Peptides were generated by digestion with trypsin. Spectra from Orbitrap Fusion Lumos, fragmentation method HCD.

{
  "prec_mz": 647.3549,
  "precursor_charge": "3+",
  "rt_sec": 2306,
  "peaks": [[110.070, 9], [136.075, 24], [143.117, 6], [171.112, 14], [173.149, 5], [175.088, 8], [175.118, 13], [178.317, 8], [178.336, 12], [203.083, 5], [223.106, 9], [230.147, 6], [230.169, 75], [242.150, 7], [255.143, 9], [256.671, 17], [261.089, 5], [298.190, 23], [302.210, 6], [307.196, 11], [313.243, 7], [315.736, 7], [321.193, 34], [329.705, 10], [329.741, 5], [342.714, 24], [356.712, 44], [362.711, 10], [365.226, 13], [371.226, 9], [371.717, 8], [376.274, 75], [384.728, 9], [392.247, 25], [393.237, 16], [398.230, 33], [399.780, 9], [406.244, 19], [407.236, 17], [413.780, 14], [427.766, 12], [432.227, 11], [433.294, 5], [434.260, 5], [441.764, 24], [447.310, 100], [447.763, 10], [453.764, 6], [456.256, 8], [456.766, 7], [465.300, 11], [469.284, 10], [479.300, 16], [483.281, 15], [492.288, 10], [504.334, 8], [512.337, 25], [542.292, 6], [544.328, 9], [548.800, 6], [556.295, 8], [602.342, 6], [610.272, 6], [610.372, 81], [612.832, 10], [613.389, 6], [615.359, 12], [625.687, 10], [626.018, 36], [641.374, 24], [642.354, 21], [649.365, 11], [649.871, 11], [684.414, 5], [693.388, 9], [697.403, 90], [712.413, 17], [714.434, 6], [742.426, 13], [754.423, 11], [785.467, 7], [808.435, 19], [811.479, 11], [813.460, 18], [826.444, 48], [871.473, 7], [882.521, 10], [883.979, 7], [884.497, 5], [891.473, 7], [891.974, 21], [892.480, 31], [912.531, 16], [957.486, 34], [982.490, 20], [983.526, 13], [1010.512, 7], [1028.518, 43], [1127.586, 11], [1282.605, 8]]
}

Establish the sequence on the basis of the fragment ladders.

Precursor: m/z 647.3549; charge: 3+; neutral mass: 1939.043 Da.

Beginning at water plus a proton (19.018), read the y ions from the C-terminus:
y1 376.274: +357.256 = K(+229.16)
y2 447.310: +71.036 = A
y3 610.372: +163.062 = Y
y4 697.403: +87.031 = S
y5 826.444: +129.041 = E
y6 957.486: +131.042 = M
y7 1028.518: +71.032 = A
y8 1127.586: +99.068 = V
Subtracting the last y ion from MH+: 812.46 = a gap, left open

b series, N-terminal residue first, counted from a proton (1.007):
b 613.389: +612.382 = a gap, left open
b 742.426: +129.037 = E
b 813.460: +71.034 = A
b 912.531: +99.071 = V

The steps fix [gap 612.382]EAVAMESYAK[+229.1629], where a mass stands for residues that they leave open.

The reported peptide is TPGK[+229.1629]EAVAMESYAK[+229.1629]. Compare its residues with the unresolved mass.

TPGK[+229.1629] accounts for the 612.382 gap (calc. 612.380).
Whole peptide: calculated 1939.049 Da, measured 1939.043.

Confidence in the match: 0.99
Ion assignments: y1 at 376.27 | y2 at 447.31 | y3 at 610.37 | y4 at 697.40 | y5 at 826.44 | y6 at 957.49 | y7 at 1028.52 | y8 at 1127.59 | y12^2 at 871.47 | b4 at 613.39 | b4^2 at 307.20 | b5 at 742.43 | b5^2 at 371.72 | b6 at 813.46 | b6^2 at 407.24 | b7 at 912.53 | b7^2 at 456.77 | b8^2 at 492.29 | y5-H2O at 808.44 | y7-H2O at 1010.51 | b4-H2O^2 at 298.19 | b5-H2O^2 at 362.71 | b6-H2O^2 at 398.23 | b7-H2O^2 at 447.76 | b8-H2O^2 at 483.28 | b9-H2O^2 at 548.80 | a2 at 171.11 | a5 at 714.43 | a6 at 785.47 | internal-AM-CO at 175.09 | internal-AM at 203.08 | internal-AVA at 242.15 | internal-ME at 261.09 | internal-PGK[+229.1629] at 512.34 | internal-GK[+229.1629]E at 544.33 | internal-GK[+229.1629]EA at 615.36 | internal-PGK[+229.1629]E at 641.37 | internal-PGK[+229.1629]EA at 712.41 | internal-PGK[+229.1629]EAV at 811.48 | imm Y at 136.08 | tag ion at 230.17